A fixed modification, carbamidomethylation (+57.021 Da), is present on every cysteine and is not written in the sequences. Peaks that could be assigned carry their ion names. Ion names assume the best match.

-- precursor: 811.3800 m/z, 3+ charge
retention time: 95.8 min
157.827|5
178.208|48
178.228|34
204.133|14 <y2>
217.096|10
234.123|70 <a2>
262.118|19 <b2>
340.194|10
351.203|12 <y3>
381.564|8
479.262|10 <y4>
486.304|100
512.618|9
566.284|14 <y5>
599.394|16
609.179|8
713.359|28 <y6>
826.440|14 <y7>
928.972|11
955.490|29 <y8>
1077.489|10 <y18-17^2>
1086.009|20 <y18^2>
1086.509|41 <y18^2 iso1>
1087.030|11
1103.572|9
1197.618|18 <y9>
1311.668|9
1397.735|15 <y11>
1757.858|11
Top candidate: NFGEEVDDESLK[+114.0429]ELFSQFGK
Confidence: 0.99
Modified residues: a diglycine remnant of ubiquitin on K12
Theoretical neutral mass: 2431.1179 Da
Error: +0.1 ppm
Bonds covered: 10 of 19
Protein match: Polyadenylate-binding protein 4 (PABPC4, Q13310)
Location: 197-216
Species: Homo sapiens
Neutral mass: 2431.118 Da

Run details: Sample from Homo sapiens. Experimental condition: strain: HEK293T; material: cells; genotype: mysterin wild type overexpression; extract: K-ε-GG ubiquitin remnant peptide enrichment. Peptides were generated by digestion with trypsin. Acquisition details: instrument Orbitrap Fusion Lumos, fragmentation HCD.